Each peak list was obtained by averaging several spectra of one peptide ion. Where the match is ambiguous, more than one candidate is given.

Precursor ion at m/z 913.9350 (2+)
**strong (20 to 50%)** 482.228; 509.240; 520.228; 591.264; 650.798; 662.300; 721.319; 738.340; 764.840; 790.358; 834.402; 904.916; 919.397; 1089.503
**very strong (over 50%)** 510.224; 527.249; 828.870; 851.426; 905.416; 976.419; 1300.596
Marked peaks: 509.240 b7-H2O; 510.224 b7-NH3; 520.228 y4; 527.249 b7; 591.264 y5; 650.798 y12++; 662.300 y6; 721.319 b9-NH3; 738.340 b9; 764.840 y15++; 790.358 y7; 828.870 y17++; 834.402 b10-NH3; 851.426 b10; 904.916 prec-H2O++; 905.416 prec-NH3++; 919.397 y8; 976.419 y9; 1089.503 y10; 1300.596 y12
Proposed peptides:
1. GLGAGGNPNLGEQAAEESR (very high, 99%)
Calculated mass: 1825.8555 Da | Bonds covered: 10 of 18

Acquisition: The sample comes from Zea mays. The data were collected using CID fragmentation.